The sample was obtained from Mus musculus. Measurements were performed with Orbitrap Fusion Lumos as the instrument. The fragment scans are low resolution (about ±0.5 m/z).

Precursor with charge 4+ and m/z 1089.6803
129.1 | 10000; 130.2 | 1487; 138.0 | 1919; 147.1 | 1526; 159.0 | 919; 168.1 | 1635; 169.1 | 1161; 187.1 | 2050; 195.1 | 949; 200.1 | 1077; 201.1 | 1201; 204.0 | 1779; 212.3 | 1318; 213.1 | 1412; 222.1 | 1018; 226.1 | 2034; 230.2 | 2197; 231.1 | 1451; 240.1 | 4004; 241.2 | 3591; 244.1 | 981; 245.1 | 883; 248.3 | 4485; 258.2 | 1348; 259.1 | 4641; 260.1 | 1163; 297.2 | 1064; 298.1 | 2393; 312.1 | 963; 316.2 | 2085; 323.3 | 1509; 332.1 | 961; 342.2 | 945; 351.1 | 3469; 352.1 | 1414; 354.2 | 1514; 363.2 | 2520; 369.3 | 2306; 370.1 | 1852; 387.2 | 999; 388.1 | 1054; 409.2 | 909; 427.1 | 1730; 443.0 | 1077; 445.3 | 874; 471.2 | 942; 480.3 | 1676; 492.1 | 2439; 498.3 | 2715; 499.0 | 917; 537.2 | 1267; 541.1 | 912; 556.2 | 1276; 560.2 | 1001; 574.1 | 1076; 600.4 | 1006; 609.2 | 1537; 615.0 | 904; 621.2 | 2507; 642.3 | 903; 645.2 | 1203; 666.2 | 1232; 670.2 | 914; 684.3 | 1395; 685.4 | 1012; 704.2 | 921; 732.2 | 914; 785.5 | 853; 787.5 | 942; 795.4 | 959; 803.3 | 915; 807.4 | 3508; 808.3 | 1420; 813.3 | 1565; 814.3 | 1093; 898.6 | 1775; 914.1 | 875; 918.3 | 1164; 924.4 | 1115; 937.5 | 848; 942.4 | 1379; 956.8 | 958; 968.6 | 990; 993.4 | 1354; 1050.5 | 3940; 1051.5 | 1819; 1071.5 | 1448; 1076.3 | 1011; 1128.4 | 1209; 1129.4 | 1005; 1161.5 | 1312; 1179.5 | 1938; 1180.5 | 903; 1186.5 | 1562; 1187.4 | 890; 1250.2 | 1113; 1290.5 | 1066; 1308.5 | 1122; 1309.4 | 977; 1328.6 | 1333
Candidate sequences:
1) (-h2o)-EKEEGEEEEGAEEEEAAKDESEDTKEEEEGGEGEEEDTK: confident
Mods: dehydration on the N-terminus
Intensity explained: 42%
Cleavages seen: 19 of 38
Observed mass: 4354.692 Da
Residues the ladder does not order: E1-K2, G5-E6, G10-A11, E13-A17, K18-E27, G31-E32, G33-E34
Interpreted peaks: y1-H2O at 129.1; y2 at 248.3; b2 at 240.1; y10 at 1050.5; y7 at 807.4; b3-H2O at 351.1; b4 at 498.3; y3 at 363.2; y5 at 621.2; b3 at 369.3; y2-H2O at 230.2; y11 at 1179.5; y10 13C at 1051.5; b7 at 813.3; y1 at 147.1; b9 at 1071.5; y7 13C at 808.3; b6 at 684.3; b8 at 942.4; y9 at 993.4; b12 at 1328.6; b5-H2O at 537.2; b10 or y20^2 at 1128.4; y12 at 1308.5; b8-H2O or y25^3 at 924.4; y22^2 at 1250.2; y12-H2O at 1290.5; b11^2 at 600.4; y12 13C at 1309.4; y11 13C at 1180.5